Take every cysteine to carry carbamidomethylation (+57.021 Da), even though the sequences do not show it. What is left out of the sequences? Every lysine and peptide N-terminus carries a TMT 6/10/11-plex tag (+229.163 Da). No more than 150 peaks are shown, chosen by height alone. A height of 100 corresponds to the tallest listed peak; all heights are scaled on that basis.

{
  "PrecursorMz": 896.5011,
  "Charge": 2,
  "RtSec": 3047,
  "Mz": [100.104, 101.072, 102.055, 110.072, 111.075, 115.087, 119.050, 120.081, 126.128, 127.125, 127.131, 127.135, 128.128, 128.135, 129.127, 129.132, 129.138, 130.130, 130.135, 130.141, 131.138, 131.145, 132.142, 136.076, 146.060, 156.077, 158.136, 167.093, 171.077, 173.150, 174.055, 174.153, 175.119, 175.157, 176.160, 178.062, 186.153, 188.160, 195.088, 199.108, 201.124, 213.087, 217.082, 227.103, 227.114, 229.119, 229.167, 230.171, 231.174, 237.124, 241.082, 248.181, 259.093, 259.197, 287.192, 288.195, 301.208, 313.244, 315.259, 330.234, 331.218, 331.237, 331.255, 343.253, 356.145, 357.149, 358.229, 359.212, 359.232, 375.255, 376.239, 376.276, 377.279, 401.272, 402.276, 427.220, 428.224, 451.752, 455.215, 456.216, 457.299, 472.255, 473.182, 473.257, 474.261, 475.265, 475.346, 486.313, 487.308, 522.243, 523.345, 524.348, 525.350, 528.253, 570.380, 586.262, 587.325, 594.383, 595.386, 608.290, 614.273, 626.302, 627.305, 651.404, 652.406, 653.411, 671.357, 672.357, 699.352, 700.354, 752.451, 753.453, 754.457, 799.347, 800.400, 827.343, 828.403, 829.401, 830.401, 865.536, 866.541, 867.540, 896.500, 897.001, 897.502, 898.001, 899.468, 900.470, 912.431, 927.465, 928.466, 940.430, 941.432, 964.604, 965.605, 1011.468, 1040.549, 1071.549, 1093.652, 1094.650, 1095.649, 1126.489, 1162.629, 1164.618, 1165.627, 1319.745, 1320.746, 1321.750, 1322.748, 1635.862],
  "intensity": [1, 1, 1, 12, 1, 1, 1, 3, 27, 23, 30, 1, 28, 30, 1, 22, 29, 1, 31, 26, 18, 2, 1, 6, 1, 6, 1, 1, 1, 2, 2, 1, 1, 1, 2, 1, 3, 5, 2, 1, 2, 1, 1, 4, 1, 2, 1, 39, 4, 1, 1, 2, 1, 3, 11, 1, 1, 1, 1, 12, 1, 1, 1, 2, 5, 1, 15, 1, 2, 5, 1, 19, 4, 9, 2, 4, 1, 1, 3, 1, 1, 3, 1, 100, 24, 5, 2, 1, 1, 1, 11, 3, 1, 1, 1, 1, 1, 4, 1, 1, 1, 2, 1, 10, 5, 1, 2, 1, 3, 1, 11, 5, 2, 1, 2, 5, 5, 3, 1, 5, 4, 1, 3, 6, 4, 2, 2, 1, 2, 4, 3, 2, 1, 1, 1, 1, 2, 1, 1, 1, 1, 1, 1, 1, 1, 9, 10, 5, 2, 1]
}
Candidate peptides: no reliable match
Precursor neutral mass: 1790.988 Da

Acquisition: Sample species: Mus musculus. Experimental condition: strain: C57BL/6 background; material: tibialis anterior muscle; health: mixed: healthy and Duchenne muscular dystrophy models; time: 80 weeks of age; multiplexed genotypes: wild type, mdx, mdx52 (3 mice each); fraction: IEF fraction 38. Digestion enzyme: trypsin. Precursors were fragmented using HCD; instrument: Q Exactive.